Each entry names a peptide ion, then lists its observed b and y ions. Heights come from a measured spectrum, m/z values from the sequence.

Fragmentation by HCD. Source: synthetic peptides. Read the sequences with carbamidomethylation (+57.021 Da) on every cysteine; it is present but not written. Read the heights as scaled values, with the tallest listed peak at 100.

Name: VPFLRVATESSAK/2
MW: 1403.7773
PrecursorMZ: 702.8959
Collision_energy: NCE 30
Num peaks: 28
147.113 43 y1
197.128 9 b2
218.150 28 y2
305.182 18 y3
344.197 2 b3
392.214 33 y4
457.281 1 b4
507.293 7 b9++
521.257 6 y5
531.301 2 y10++
550.809 5 b10++
604.835 6 y11++
613.382 9 b5
622.304 10 y6
653.362 100 y12++
693.341 8 y7
712.450 4 b6
783.488 10 b7
792.410 8 y8
884.535 5 b8
948.511 2 y9
1013.578 29 b9
1061.595 4 y10
1100.610 12 b10
1187.642 21 b11
1208.663 13 y11
1258.679 44 b12
1305.716 4 y12

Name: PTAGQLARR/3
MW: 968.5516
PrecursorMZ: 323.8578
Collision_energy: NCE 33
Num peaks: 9
175.119 86 y1
322.204 5 y5++
350.714 32 y6++
386.233 93 y7++
402.257 10 y3
436.757 100 y8++
515.341 11 y4
700.421 13 y6
771.458 4 y7

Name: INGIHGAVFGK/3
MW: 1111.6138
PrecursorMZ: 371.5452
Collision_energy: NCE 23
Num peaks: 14
147.113 12 y1
204.134 5 y2
228.134 4 b2
268.153 1 b5++
285.156 6 b3
351.203 11 y3
358.198 23 y7++
414.740 4 y8++
443.251 35 y9++
450.271 4 y4
500.272 100 y10++
521.308 1 y5
578.330 14 y6
715.389 20 y7

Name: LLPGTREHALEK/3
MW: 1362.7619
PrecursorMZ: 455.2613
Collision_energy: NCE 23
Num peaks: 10
147.113 1 y1
227.175 9 b2
276.155 1 y2
389.239 1 y3
460.277 1 y4
492.267 1 y8++
520.778 2 y9++
569.304 100 y10++
597.336 1 y5
625.846 2 y11++

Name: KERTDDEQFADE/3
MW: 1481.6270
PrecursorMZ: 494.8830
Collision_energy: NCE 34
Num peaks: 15
148.060 100 y1
258.145 1 b2
263.087 60 y2
315.664 2 b5++
373.177 12 b6++
414.246 3 b3
437.699 16 b7++
501.728 71 b8++
575.262 30 b9++
610.781 8 b10++
630.321 8 b5
668.294 11 b11++
745.348 14 b6
874.390 12 b7
1002.449 14 b8

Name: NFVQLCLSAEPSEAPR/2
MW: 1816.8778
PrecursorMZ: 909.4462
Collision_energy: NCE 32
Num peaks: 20
175.119 6 y1
262.119 51 b2
272.172 16 y2
343.209 20 y3
361.187 50 b3
472.228 4 y9++
489.246 10 b4
559.283 2 y5
602.330 13 b5
656.336 100 y6
762.360 3 b6
785.379 26 y7
856.416 38 y8
875.444 2 b7
943.448 69 y9
1056.532 39 y10
1216.563 76 y11
1329.647 52 y12
1457.705 36 y13
1556.774 10 y14

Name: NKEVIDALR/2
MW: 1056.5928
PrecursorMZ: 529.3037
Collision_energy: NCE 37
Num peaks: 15
175.119 31 y1
243.145 22 b2
288.203 4 y2
294.179 1 y5++
359.240 69 y3
372.188 23 b3
471.256 4 b4
472.282 8 y8++
474.267 24 y4
584.340 1 b5
587.351 50 y5
686.420 97 y6
699.367 1 b6
815.462 100 y7
943.557 1 y8

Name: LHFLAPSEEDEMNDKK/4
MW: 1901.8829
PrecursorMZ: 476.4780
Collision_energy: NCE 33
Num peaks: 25
138.108 6 y2++
147.113 27 y1
251.150 68 b2
275.208 35 y2
291.674 1 b5++
318.163 7 y5++
340.200 4 b6++
382.684 5 y6++
390.235 10 y3
398.219 100 b3
440.197 6 y7++
441.191 24 y11+++
504.278 27 y4
504.719 10 y8++
511.303 50 b4
569.240 6 y9++
582.340 54 b5
612.756 27 y10++
635.318 22 y5
661.282 29 y11++
764.361 13 y6
879.388 19 y7
1008.430 15 y8
1137.473 5 y9
1224.505 11 y10

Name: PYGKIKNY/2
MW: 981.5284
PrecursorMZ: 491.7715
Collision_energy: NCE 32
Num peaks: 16
182.081 20 y1
261.123 38 b2
296.124 21 y2
318.145 12 b3
344.213 10 b6++
361.713 5 y6++
401.235 15 b7++
424.219 51 y3
443.245 20 y7++
446.240 19 b4
537.303 22 y4
559.324 20 b5
665.398 9 y5
722.420 100 y6
801.462 3 b7
885.483 78 y7

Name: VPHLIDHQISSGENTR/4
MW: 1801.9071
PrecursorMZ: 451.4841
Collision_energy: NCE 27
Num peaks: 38
138.587 1 y2++
175.119 11 y1
195.608 3 y3++
197.128 6 b2
260.130 1 y4++
276.167 26 y2
288.640 2 y5++
314.171 5 b8+++
332.156 1 y6++
334.187 5 b3
338.195 1 b6++
351.866 2 b9+++
375.672 1 y7++
380.877 4 b10+++
390.210 100 y3
406.724 4 b7++
447.271 3 b4
470.754 57 b8++
519.252 16 y4
527.296 26 b9++
536.269 9 y14+++
560.355 1 b5
568.620 6 y15+++
570.812 17 b10++
576.274 18 y5
614.328 5 b11++
622.287 1 y11++
642.838 18 b12++
663.306 11 y6
675.382 2 b6
678.829 1 y12++
707.360 6 b13++
735.371 2 y13++
750.338 6 y7
812.441 6 b7
863.422 2 y8
940.500 3 b8
1053.584 2 b9

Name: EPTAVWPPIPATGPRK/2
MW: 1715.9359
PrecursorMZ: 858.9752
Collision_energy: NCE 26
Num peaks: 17
147.113 1 y1
328.150 1 b3
399.187 5 b4
457.288 1 y4
498.256 20 b5
517.311 16 y10++
610.351 10 y11++
684.335 29 b6
726.426 9 y7
745.928 1 y14++
781.388 1 b7
794.454 4 y15++
936.562 11 y9
991.525 3 b9
1033.615 100 y10
1219.695 33 y11
1389.800 2 y13

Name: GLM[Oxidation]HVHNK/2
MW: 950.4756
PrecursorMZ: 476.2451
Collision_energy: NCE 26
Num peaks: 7
147.113 84 y1
171.113 37 b2
261.156 68 y2
391.192 79 y6++
398.215 82 y3
634.342 100 y5
691.334 75 b6

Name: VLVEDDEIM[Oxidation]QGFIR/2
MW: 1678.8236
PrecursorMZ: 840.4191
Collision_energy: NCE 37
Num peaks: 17
175.119 20 y1
213.160 100 b2
288.203 8 y2
312.228 7 b3
435.271 5 y3
440.739 1 y7++
441.271 1 b4
492.293 19 y4
620.352 17 y5
671.325 1 b6
767.387 15 y6
880.471 8 y7
1009.514 6 y8
1124.541 6 y9
1239.567 9 y10
1368.610 8 y11
1467.678 4 y12

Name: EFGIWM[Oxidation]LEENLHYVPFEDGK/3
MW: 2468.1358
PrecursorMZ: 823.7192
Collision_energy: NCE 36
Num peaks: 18
147.113 12 y1
204.134 34 y2
277.118 11 b2
319.161 29 y3
334.140 19 b3
447.224 5 b4
448.204 14 y4
546.261 2 y9++
595.272 7 y5
692.325 100 y6
724.346 2 y12++
788.868 2 y13++
791.393 22 y7
845.410 7 y14++
918.927 5 y15++
954.457 17 y8
1091.516 15 y9
1204.600 5 y10